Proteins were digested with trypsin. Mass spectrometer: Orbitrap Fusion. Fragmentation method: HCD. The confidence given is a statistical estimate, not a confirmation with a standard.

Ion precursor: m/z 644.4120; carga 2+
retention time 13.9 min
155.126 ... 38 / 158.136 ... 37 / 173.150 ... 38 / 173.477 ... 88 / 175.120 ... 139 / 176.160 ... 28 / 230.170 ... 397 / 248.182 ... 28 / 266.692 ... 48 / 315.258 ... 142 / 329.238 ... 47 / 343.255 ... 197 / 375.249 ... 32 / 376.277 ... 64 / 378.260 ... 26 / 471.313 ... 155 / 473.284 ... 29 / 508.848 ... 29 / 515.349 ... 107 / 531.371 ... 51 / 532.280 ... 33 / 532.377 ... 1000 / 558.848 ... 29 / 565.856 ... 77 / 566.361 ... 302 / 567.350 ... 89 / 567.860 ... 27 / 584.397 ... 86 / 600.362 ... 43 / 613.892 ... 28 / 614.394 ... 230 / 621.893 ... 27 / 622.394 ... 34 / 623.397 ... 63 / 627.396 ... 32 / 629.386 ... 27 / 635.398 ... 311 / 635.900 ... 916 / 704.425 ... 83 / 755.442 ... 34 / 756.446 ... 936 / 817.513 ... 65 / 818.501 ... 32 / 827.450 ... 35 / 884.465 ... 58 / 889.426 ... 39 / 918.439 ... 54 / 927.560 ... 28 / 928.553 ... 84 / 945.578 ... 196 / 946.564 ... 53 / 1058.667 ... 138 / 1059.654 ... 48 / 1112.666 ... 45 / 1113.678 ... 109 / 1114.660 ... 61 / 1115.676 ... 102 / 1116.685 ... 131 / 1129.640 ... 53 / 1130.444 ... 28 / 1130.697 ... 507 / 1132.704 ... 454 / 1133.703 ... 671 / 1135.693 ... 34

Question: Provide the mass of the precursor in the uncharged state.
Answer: A neutral mass of 1286.809 Da follows from (m/z − 1.00728) × 2.

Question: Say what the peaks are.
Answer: 175.12 = y1 +R; 532.38 = y2 +K[TMT6plex]; 704.43 = y4 +GD; 817.51 = y5 +I; 945.58 = y6 +Q; 473.28 = y6 2+; 343.26 = b1 +[TMT6plex]-I; 471.31 = b2 +Q; 584.40 = b3 +I; 756.45 = b5 +GD; 515.35 = y2-NH3; 927.56 = y6-H2O; 315.26 = a1; 635.90 = precursor-NH3 2+; 230.17 = cleaved tag

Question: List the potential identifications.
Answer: [TMT6plex]-IQIGDK[TMT6plex]R (confidence 0.85)

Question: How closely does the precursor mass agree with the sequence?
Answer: From the calculated m/z, 644.4111, an error of +1.4 ppm follows.

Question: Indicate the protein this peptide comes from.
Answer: Oxygen-evolving enhancer protein 2, chloroplastic (PSBP, P11471), residues 220 to 226.

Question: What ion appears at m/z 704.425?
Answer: That's y4 at m/z 704.425, in other words the last 4 residues (GDKR), charge 1+.

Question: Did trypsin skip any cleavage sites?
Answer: n = 1; after K6.